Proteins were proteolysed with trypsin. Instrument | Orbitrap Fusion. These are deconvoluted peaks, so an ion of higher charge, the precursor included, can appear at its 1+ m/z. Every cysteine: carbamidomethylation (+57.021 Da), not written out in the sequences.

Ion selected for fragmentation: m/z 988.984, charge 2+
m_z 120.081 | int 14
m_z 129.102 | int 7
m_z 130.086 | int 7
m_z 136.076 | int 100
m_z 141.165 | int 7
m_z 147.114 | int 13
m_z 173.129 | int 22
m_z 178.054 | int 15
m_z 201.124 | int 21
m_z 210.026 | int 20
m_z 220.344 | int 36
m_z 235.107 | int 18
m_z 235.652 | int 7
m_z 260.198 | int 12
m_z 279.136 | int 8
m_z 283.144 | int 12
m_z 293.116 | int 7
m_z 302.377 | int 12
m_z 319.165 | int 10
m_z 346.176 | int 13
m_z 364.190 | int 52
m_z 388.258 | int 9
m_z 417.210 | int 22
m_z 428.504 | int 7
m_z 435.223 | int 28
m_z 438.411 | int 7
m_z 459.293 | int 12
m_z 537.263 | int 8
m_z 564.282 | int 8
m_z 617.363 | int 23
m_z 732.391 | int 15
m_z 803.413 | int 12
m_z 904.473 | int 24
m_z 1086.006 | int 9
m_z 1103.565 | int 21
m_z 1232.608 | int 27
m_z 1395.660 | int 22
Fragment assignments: 147.114 -> y1, 260.198 -> y2, 388.258 -> y3, 459.293 -> y4, 617.363 -> y6, 732.391 -> y7, 803.413 -> y8, 904.473 -> y9, 1103.565 -> y11, 1232.608 -> y12, 1395.660 -> y13, 201.124 -> b2, 364.190 -> b3, 435.223 -> b4, 129.102 -> y1-H2O, 130.086 -> y1-NH3, 346.176 -> b3-H2O, 417.210 -> b4-H2O, 564.282 -> b5-H2O, 173.129 -> a2, 235.107 -> int YA, 293.116 -> int YE, 120.081 -> imm F, 136.076 -> imm Y
Match: SLYAFYEAQTADSAAQIK
Reliability: firm, 99%
Alternatives: none found
Mods: none
Cleavages seen: 14 of 17
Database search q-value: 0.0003